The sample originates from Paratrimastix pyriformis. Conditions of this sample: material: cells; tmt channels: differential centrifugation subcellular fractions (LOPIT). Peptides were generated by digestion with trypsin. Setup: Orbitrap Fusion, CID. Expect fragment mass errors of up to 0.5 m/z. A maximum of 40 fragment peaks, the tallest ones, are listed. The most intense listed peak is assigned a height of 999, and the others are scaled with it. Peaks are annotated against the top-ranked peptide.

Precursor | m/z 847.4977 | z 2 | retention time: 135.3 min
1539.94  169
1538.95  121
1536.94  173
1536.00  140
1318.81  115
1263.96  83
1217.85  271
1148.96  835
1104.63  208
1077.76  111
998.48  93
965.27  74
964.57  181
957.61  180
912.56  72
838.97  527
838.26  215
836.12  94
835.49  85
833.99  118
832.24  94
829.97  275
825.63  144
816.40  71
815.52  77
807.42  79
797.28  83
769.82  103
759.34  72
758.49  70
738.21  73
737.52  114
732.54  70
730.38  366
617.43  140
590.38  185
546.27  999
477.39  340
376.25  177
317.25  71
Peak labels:
376.25  y1 +K(+229.16)
477.39  y2 +T
590.38  y3 +L
737.52  y4 +F
964.57  y6 +LN
1077.76  y7 +L
1148.96  y8 +A
1263.96  y9 +D
317.25  b1 +(+229.16)-S
546.27  b3 +ND
617.43  b4 +A
730.38  b5 +L
957.61  b7 +LN
1104.63  b8 +F
1217.85  b9 +L
1318.81  b10 +T
825.63  b6-H2O
815.52  a6
838.97  parent-H2O++
Candidate sequences:
- (+229.16)-SNDALLNFLTK(+229.16) (confidence 0.99)
Molecular formula: C71[13C]8H130N16[15N]2O22
Monoisotopic mass: 1692.9816 Da
Explained intensity: 69%
Cleavages seen: 9 of 10
Protein match: Protein kinase domain-containing protein (PAPYR_3633, A0ABQ8UM37)
Taxon: Paratrimastix pyriformis
Observed mass: 1692.981 Da
Residues whose order the peaks leave open: L6-N7